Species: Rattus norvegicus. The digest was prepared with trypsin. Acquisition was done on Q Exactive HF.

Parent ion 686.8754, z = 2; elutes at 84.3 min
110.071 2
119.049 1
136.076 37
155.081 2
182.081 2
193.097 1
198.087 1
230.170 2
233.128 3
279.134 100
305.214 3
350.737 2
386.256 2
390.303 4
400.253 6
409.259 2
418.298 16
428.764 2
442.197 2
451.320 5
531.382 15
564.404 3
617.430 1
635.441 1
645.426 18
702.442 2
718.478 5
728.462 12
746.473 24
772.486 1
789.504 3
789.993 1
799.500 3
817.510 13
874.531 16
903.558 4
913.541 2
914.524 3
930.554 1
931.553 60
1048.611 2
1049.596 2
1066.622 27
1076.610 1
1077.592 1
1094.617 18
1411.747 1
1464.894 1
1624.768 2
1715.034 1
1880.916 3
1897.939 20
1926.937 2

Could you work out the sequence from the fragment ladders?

The precursor at m/z 686.8754 with charge 2+ has a neutral mass of 1371.736 Da.

y series from the C-terminal end, starting value H2O + H+ (19.018):
y1 182.081: +163.063 = Y
y2 279.134: +97.053 = P
y3 442.197: +163.063 = Y
Delta mass, final y ion to intact peptide (MH+): 930.55 = an unread stretch

b fragments, read from the N-terminus, starting with one proton (1.007):
b1 418.298: +417.291 = L/I with the terminal +304.21
b2 531.382: +113.084 = L/I
b3 645.426: +114.044 = N
b4 746.473: +101.047 = T
b5 817.510: +71.037 = A
b6 874.531: +57.021 = G
b7 931.553: +57.022 = G
b8 1094.617: +163.064 = Y
Spacing between the final b ion and MH+ minus water: 260.12 = perhaps L/I + M(+15.99), or P + Y (order unknown)

(+304.21)-LLNTAGGYPY is the matched peptide, and its calculated mass is 1371.736 Da. These steps cannot tell L from I.

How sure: 0.99
Explained peaks:
ion	m/z
imm Y	136.076
y1	182.081
y2	279.134
cleaved tag	305.214
a1	390.303
b1	418.298
y3	442.197
b2	531.382
a3	617.430
b3	645.426
a4	718.478
b4-H2O	728.462
b4	746.473
b5-H2O	799.500
b5	817.510
b6	874.531
a7	903.558
b7-H2O	913.541
b7-NH3	914.524
b7	931.553
a8	1066.622
b8-H2O	1076.610
b8-NH3	1077.592
b8	1094.617